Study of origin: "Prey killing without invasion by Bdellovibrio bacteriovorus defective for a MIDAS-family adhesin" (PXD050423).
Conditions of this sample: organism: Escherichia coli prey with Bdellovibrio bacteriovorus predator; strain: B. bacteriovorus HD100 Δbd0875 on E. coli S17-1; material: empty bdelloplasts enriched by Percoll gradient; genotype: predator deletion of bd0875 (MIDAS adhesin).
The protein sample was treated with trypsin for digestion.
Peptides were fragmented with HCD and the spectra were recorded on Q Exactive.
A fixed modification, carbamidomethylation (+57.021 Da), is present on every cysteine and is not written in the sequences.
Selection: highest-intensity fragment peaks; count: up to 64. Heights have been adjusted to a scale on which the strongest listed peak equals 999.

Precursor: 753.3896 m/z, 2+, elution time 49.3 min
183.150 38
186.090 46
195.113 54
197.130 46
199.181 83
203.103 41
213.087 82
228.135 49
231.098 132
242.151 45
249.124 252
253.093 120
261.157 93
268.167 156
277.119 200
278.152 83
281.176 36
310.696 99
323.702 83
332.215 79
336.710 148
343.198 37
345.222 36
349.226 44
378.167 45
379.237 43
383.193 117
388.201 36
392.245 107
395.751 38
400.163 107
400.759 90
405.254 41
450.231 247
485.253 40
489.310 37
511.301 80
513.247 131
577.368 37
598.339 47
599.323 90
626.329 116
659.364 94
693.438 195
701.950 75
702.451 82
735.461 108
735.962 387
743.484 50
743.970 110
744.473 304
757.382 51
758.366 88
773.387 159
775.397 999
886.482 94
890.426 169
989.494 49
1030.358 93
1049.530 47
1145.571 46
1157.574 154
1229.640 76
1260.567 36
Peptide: FETEIIFDHINK (prob. 99%)
Mods: none; Chemical formula: C70H104N16O21; Share of listed intensity explained: 13%; Cleavages seen: 6 of 11
Marked peaks: 261.157 is y2 +NK; 511.301 is y4 +HI; 626.329 is y5 +D; 886.482 is y7 +IF; 277.119 is b2 +FE; 378.167 is b3 +T; 249.124 is a2